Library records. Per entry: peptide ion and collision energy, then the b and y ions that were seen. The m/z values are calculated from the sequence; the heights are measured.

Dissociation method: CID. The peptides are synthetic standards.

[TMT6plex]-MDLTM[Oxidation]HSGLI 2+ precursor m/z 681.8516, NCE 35
476.238 12 b2+
487.735 13 b6++
526.298 5 y5+
531.252 29 b7++
559.762 48 b8++
589.322 2 b3+
616.304 100 b9++
690.369 5 b4+
774.381 2 y7+
837.405 13 b5+
887.466 5 y8+
974.464 9 b6+

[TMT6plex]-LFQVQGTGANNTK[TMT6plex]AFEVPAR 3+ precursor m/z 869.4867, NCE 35
343.209 22 y3+
359.698 2 y6++
442.277 35 y4+
490.323 11 b2+
571.320 5 y5+
573.845 4 y8++
618.381 31 b3+
624.369 7 y9++
681.391 8 y10++
717.450 22 b4+
718.388 15 y6+
738.412 9 y11++
773.931 5 y12++
789.425 12 y7+
802.441 17 y13++
845.508 22 b5+
852.965 8 y14++
881.476 14 y15++
902.530 7 b6+
909.517 9 b13++
945.505 30 y16++
995.039 26 y17++
1003.577 9 b7+
1018.570 16 b15++
1059.069 22 y18++
1060.599 10 b8+
1083.091 93 b16++
1131.636 8 b9+
1132.626 100 b17++
1146.683 6 y8+
1181.152 5 b18++
1216.671 32 b19++
1245.679 3 b10+
1247.731 5 y9+
1359.722 2 b11+
1361.774 2 y10+
1475.817 2 y11+
1546.854 1 y12+
1603.875 2 y13+
1761.944 3 y15+

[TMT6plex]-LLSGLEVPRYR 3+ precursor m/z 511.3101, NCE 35
175.119 3 y1+
296.172 11 y4++
338.182 3 y2+
343.254 4 b1+
345.706 100 y5++
410.227 1 y6++
456.338 4 b2+
466.769 1 y7++
495.280 2 y8++
538.796 2 y9++
543.370 2 b3+
591.336 15 y4+
595.338 11 y10++
597.874 10 b9++
600.392 17 b4+
679.406 9 b10++
690.405 3 y5+
713.476 12 b5+
842.518 42 b6+
941.587 3 b7+